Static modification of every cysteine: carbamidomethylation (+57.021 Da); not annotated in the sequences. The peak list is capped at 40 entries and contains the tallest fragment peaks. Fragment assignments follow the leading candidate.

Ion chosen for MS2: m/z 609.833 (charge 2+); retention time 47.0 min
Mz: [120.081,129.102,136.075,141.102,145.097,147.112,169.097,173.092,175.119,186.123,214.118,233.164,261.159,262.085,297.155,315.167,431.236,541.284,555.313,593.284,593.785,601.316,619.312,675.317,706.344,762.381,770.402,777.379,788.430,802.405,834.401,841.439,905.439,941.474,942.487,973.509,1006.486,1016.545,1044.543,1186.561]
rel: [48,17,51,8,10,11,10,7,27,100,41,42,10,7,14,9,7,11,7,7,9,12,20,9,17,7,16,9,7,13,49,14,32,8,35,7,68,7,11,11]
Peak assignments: 175.119 -> y1 +R; 431.236 -> y4 +NAA; 802.405 -> y7 +LEE; 261.159 -> b2 +IF; 788.430 -> b6; 973.509 -> b8 +NA; 1044.543 -> b9 +A; 941.474 -> y8-NH3; 233.164 -> a2; 1016.545 -> a9; 601.316 -> prec-NH3^2+; 120.081 -> immonium F
Candidate sequences:
1. IFRLEENAAR: 99%
Calculated mass: 1217.6517 Da
Explained intensity: 25%
Stretches of unproven order: I1-F2, L4-E6, N7-A8
Apparently also in the isolation window: NVTAGASPM[+15.9949]DIK, charge 2, m/z 610.30; its peaks: 147.112 -> y1; 214.118 -> b2; 315.167 -> b3; 619.312 -> y5; 706.344 -> y6; 777.379 -> y7; 834.401 -> y8; 905.439 -> y9; 1006.486 -> y10

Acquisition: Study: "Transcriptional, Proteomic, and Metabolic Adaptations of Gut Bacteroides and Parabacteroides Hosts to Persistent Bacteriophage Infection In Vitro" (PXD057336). The proteins had been digested by trypsin. Tandem mass spectra were obtained on Orbitrap Exploris 480 by means of HCD fragmentation.